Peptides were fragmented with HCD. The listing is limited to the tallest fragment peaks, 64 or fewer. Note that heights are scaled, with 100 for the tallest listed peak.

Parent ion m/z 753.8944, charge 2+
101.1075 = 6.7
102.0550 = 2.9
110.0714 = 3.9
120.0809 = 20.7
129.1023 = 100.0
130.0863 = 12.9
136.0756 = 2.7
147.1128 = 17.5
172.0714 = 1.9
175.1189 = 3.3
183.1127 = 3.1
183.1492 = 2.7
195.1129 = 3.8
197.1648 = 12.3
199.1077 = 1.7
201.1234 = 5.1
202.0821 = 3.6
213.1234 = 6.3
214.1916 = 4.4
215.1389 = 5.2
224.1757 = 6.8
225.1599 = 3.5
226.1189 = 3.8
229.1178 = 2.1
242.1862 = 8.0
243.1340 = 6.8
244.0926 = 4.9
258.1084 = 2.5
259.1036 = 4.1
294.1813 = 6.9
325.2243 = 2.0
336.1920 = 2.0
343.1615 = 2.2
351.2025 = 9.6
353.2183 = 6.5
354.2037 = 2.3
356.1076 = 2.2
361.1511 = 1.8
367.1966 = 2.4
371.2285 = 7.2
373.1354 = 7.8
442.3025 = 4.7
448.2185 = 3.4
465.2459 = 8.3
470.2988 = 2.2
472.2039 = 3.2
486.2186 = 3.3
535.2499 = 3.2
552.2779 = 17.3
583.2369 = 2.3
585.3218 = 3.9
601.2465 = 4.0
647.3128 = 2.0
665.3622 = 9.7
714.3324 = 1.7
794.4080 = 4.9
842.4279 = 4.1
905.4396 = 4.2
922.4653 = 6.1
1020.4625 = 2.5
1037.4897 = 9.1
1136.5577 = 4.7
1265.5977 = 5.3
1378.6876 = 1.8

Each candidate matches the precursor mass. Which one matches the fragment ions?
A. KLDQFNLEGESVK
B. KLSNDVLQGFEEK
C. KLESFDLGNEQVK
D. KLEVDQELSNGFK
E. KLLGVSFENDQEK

KLEVDQELSNGFK, choice D.

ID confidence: 0.99
Explained peaks: y1+ = 147.1128, y2+ = 294.1813, y3+ = 351.2025, y4+ = 465.2459, y5+ = 552.2779, y6+ = 665.3622, y7+ = 794.4080, y8+ = 922.4653, y9+ = 1037.4897, y10+ = 1136.5577, y11+ = 1265.5977, y12+ = 1378.6876, b2+ = 242.1862, b3+ = 371.2285, b4+ = 470.2988, b5+ = 585.3218, b7+ = 842.4279, y1-H2O+ = 129.1023, y1-NH3+ = 130.0863, y4-NH3+ = 448.2185, y5-NH3+ = 535.2499, y8-NH3+ = 905.4396, y9-NH3+ = 1020.4625, b2-H2O+ = 224.1757, b2-NH3+ = 225.1599, b3-H2O+ = 353.2183, b3-NH3+ = 354.2037, a1+ = 101.1075, a2+ = 214.1916, a4+ = 442.3025, NG internal = 172.0714, LS-H2O internal = 183.1127, LS internal = 201.1234, SN internal = 202.0821, LE-CO internal = 215.1389, EV internal = 229.1178, LE internal = 243.1340, DQ internal = 244.0926, QE internal = 258.1084, SNG internal = 259.1036, VDQ internal = 343.1615, DQE internal = 373.1354, EVDQ internal = 472.2039, DQEL internal = 486.2186, E immonium = 102.0550, F immonium = 120.0809